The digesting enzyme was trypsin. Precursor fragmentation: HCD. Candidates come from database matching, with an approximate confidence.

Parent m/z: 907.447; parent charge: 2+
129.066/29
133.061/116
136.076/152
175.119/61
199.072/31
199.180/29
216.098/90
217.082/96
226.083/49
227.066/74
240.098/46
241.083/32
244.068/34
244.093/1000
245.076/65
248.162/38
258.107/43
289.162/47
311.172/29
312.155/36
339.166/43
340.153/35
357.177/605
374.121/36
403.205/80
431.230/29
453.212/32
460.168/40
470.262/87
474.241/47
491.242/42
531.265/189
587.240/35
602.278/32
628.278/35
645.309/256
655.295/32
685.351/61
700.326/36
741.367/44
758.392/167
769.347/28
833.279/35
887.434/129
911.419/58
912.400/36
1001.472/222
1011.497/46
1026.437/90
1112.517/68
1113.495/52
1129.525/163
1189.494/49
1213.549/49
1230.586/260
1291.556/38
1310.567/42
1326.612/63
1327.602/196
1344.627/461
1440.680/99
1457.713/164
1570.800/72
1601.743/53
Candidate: DQLLNTQNELNGANNR [0.99]
Calculated monoisotopic mass: 1812.8715 Da
Explained intensity: 73%
Cleavages seen: 14 of 15
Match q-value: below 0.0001
Measured neutral mass: 1812.879 Da
Order taken from the database: D1-Q2
Matched peaks:
y1 +R	175.119
y2 +N	289.162
y3 +N	403.205
y4 +A	474.241
y5 +G	531.265
y6 +N	645.309
y7 +L	758.392
y8 +E	887.434
y9 +N	1001.472
y11 +TQ	1230.586
y12 +N	1344.627
y13 +L	1457.713
y14 +L	1570.800
b2 +DQ	244.093
b3 +L	357.177
b4 +L	470.262
b6 +NT	685.351
y6-17	628.278
y7-17	741.367
y10-17	1112.517
y11-17	1213.549
y12-18	1326.612
y12-17	1327.602
y13-17	1440.680
b2-18	226.083
b2-17	227.066
b3-18	339.166
b3-17	340.153
a2	216.098
internal GA	129.066